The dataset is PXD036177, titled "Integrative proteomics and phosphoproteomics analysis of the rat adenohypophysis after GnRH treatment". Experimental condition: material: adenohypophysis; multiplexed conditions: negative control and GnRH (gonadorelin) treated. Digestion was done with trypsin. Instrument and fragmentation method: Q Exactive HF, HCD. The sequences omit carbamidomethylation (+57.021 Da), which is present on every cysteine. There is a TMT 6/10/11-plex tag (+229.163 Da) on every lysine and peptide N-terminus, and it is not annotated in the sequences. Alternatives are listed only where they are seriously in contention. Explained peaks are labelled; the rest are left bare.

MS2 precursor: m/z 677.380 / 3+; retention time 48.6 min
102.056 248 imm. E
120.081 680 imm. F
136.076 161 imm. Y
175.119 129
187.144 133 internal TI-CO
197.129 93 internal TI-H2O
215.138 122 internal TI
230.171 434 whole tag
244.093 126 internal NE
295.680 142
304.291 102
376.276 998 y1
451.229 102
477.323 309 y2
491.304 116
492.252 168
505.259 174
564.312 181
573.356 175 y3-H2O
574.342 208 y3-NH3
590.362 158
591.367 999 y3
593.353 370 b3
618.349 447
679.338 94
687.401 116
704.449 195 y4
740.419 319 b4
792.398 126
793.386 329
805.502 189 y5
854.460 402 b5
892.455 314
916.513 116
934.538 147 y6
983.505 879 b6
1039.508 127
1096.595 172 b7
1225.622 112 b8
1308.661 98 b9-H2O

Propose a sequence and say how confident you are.
* LSYFNELETINTK 99%

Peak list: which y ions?
y1, y2, y3, y4, y5 and y6.

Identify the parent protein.
Conserved oligomeric Golgi complex subunit 3 (Cog3, A0ABK0LEZ8), residues 263 to 275.

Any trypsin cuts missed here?
No, none.